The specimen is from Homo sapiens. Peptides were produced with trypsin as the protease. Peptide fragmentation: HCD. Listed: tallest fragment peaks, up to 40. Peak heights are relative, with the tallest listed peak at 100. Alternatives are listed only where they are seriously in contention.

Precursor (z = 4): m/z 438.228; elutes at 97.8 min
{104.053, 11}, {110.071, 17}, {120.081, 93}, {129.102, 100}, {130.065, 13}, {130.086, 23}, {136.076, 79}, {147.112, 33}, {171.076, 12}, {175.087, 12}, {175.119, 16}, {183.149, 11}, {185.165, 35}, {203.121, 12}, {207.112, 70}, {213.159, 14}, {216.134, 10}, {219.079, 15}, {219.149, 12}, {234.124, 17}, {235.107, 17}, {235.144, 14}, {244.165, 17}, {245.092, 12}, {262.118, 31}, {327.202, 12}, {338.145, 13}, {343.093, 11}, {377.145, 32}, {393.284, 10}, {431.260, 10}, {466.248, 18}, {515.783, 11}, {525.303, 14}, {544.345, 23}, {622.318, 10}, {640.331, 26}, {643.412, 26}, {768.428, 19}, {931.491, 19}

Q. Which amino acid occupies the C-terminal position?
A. Lysine, symbol K.

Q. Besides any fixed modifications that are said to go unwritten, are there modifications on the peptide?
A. None.

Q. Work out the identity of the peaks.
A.
147.112 y1
525.303 y4
640.331 y5
768.428 y6
931.491 y7
466.248 y7++
515.783 y8++
262.118 b2
377.145 b3
129.102 y1-H2O
130.086 y1-NH3
622.318 y5-H2O
245.092 b2-NH3
234.124 a2
185.165 VI-CO internal
213.159 VI internal
216.134 SK internal
104.053 Imm-M
120.081 Imm-F
136.076 Imm-Y

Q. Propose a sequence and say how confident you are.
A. {"NFDMVIVYKDYSKK": "99%"}

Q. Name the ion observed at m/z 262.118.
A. The identity of the m/z 262.118 peak is b2: the first 2 residues (NF), charge 1+.

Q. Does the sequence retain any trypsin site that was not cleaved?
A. Missed after K9 and K13; count 2.

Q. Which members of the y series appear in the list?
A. y1, y4, y5, y6, y7 and y8.